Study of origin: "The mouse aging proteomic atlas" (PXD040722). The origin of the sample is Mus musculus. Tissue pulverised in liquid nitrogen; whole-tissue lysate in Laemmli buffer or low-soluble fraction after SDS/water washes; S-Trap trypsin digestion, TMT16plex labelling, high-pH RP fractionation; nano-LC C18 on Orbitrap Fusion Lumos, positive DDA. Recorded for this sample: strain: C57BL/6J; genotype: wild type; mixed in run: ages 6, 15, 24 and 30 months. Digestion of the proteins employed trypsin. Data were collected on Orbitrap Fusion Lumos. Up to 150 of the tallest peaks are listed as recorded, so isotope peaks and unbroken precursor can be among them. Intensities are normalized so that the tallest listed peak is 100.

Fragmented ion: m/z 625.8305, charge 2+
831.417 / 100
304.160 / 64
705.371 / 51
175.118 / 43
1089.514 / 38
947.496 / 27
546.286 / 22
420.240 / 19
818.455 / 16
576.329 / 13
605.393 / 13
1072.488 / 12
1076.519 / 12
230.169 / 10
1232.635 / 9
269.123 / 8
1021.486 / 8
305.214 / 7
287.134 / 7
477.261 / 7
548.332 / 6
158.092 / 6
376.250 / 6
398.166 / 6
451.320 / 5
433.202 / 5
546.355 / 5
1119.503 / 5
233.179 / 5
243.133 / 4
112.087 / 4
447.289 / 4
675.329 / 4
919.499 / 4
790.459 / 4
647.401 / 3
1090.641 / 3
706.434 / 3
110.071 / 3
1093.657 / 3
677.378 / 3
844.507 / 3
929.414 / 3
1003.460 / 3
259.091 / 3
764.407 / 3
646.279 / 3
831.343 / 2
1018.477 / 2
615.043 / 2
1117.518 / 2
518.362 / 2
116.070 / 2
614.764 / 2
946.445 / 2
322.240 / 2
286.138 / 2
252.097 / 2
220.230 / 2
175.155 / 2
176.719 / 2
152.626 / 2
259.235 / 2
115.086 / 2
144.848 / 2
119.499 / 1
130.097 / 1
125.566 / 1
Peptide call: [TMTpro]-DGVEIEER
ID confidence: almost certain, 99%
Molecular formula: C46[13C]7H88N12[15N]2O20; Explained intensity: 66%; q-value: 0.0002; Protein: Titin (Ttn, A2ASS6); Protein positions: 27615-27622; Protein's organism: Mus musculus; Observed mass: 1249.646 Da
Peak labels: 831.417: y7, 304.160: y2, 705.371: b4, 175.118: y1, 947.496: b6, 546.286: y4, 420.240: b1, 818.455: b5, 576.329: b3, 305.214: cleaved tag, 287.134: y2-NH3, 477.261: b2, 548.332: a3, 158.092: y1-NH3, 433.202: y3, 243.133: int. EI, 112.087: imm(R-NH3), 675.329: y5, 919.499: a6, 790.459: a5, 677.378: a4, 259.091: int. EE, 286.138: int. GVE